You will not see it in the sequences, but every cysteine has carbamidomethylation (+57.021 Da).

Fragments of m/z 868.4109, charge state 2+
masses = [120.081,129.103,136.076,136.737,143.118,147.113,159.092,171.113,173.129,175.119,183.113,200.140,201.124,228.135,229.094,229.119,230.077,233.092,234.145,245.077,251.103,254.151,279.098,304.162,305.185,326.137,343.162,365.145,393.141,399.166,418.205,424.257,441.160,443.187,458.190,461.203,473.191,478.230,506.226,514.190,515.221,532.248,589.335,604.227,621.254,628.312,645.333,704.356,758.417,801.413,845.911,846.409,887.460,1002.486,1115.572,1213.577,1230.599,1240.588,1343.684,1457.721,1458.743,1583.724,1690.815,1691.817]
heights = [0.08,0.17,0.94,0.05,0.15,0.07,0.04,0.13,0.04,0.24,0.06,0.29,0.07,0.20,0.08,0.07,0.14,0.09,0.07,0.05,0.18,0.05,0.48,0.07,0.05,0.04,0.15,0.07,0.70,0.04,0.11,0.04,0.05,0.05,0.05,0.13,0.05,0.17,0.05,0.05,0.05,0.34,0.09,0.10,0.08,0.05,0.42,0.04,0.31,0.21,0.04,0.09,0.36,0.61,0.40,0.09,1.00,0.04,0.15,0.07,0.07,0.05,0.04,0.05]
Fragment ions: 136.076 imm Y | 175.119 y1 | 200.140 internal NI-CO | 201.124 internal ID-CO | 228.135 internal NI | 229.094 internal NN | 229.119 internal ID | 230.077 internal DN | 245.077 internal DE | 251.103 a2 | 279.098 b2 | 304.162 y2 | 343.162 internal DNI | 365.145 a3 | 393.141 b3 | 418.205 y3 | 458.190 internal DNID | 473.191 internal DLDE | 478.230 a4 | 506.226 b4 | 515.221 y4-NH3 | 532.248 y4 | 604.227 b5-NH3 | 621.254 b5 | 628.312 y5-NH3 | 645.333 y5 | 758.417 y6 | 887.460 y7 | 1002.486 y8 | 1115.572 y9 | 1213.577 y10-NH3 | 1230.599 y10 | 1343.684 y11 | 1457.721 y12
Ranking: {"YDNIDLDEILNNER": "99%"}
Chemical formula: C73H114N20O29 | Monoisotopic mass: 1734.8061 Da | Mass error: +0.7 ppm | Share of listed intensity explained: 79% | Bond coverage: 12 of 13 | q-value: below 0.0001 | Order not fixed by the main ion series: Y1-D2

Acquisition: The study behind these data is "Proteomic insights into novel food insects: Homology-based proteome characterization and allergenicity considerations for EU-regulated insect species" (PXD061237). Sample details: material: dried whole insect powder. Digestion: trypsin. Tandem mass spectra were obtained on Q Exactive HF.